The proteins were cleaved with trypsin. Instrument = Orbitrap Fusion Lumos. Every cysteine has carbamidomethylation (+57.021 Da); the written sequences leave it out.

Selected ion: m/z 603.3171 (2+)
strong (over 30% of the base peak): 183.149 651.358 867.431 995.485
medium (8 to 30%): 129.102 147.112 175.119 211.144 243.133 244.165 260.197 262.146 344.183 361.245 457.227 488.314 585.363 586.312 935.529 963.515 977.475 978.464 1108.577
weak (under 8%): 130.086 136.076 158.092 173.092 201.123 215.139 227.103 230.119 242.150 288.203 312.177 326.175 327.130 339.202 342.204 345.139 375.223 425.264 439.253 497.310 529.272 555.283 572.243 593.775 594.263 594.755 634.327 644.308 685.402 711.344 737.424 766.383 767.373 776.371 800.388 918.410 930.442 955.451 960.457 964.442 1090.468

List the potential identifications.
PIQTDPELHR, probability 99%

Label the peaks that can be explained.
651.36 y5 | 995.49 y8 | 183.15 a2 | 867.43 y7 | 175.12 y1 | 977.48 y8-H2O | 1108.58 y9 | 211.14 b2 | 978.46 y8-NH3 | 243.13 internal EL | 339.20 b3 | 766.38 y6 | 215.14 internal EL-CO | 425.26 y3 | 312.18 y2 | 555.28 b5 | 327.13 internal QTD-H2O | 242.15 internal IQ | 227.10 internal PE | 345.14 internal QTD | 158.09 y1-NH3

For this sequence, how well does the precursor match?
The m/z calculates to 603.3173, so the error is -0.3 ppm.